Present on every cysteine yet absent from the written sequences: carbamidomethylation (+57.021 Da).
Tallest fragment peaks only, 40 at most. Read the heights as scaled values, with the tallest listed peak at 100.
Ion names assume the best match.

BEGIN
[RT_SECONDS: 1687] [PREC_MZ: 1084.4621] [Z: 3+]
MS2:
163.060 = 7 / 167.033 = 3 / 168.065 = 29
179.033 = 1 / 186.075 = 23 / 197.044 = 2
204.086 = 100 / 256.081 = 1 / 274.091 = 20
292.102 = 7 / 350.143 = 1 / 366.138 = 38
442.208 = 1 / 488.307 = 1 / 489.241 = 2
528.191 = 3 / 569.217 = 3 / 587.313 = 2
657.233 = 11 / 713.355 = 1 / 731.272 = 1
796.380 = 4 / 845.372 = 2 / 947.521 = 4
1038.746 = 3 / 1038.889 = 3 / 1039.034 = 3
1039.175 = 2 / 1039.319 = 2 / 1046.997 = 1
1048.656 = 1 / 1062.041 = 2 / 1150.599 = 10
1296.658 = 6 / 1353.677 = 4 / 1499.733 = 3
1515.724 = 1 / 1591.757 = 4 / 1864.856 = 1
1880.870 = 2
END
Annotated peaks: no assignments
Hits: no confident match

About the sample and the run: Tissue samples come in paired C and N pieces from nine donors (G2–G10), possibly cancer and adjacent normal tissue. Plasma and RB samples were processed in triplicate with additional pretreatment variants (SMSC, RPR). The proteins were cleaved with trypsin. MS/MS fragmentation: HCD.